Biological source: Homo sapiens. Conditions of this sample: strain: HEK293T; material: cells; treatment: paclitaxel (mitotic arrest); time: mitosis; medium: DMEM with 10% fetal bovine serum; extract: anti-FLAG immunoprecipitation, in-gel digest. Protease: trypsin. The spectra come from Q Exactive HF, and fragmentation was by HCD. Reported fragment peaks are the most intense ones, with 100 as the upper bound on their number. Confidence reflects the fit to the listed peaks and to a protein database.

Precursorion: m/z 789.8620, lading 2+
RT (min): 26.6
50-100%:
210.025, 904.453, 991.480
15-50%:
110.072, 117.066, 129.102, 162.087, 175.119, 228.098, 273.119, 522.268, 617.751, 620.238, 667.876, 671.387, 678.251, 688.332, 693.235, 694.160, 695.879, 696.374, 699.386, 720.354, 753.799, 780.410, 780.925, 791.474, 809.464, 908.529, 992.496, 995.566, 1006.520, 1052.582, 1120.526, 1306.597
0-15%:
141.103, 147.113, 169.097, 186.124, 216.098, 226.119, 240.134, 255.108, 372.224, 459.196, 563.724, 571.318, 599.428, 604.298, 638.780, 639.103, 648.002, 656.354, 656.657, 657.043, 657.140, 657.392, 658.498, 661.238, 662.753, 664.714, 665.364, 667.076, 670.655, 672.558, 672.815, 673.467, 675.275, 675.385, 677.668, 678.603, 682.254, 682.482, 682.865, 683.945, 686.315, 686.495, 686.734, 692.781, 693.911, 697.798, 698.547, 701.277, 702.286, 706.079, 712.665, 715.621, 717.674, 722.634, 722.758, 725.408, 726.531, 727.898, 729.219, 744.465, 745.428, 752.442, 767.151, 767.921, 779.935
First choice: [+57.0215]-SQWESPSPTPSYR, 0.70
Measured neutral mass: 1577.709 Da
Interpreted peaks: 175.119 is y1 +R; 522.268 is y4 +PSY; 720.354 is y6 +PT; 904.453 is y8 +PS; 991.480 is y9 +S; 1120.526 is y10 +E; 1306.597 is y11 +W; 273.119 is b2 +[+57.0215]-SQ; 459.196 is b3 +W; 675.275 is b5 +ES; 255.108 is b2-H2O; 117.066 is a1